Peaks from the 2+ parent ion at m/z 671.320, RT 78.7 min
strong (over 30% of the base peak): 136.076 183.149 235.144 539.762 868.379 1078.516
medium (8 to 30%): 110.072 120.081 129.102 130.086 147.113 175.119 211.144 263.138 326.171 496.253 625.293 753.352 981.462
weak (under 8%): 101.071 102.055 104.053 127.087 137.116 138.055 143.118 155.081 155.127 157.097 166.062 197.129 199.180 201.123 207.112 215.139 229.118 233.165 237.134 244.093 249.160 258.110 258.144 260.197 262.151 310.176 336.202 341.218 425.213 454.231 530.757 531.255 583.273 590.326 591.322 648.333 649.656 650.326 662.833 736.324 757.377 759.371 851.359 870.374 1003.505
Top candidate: YVPLDQEAYSR isolated at M+1
Confidence: high
Mods: none; Elemental formula: C60H89N15O20; Matched intensity: 76%; Bond coverage: 9 of 10; From protein: Long-chain fatty acid transport protein 4 (SLC27A4, Q6P1M0)
Interpreted peaks:
y9 2+	539.762
imm. Y	136.076
a2	235.144
internal PL-CO	183.149
y7	868.379
y9	1078.516
y6	753.352
internal PL	211.144
y8	981.462
internal PLD	326.171
b2	263.138
y5	625.293
y4	496.253
y1	175.119
internal LD	229.118
internal LD-CO	201.123
y3	425.213
y2	262.151
imm. Q	101.071
y6-NH3	736.324
internal PLDQE	583.273
internal PLDQ	454.231
y9-H2O 2+ M+1	531.255
imm. E	102.055
y7-NH3	851.359
internal DQ	244.093
internal VP	197.129
internal QE	258.110
y9-H2O 2+	530.757

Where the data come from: This one is from Homo sapiens. Experimental condition: material: prostate tissue, FFPE radical prostatectomy; method: Super-SILAC spike-in standard, Q Exactive; extract: whole cell protein extract, FASP digest, SAX fractionation. Proteolytic enzyme: trypsin. The technique used to fragment the peptides was HCD.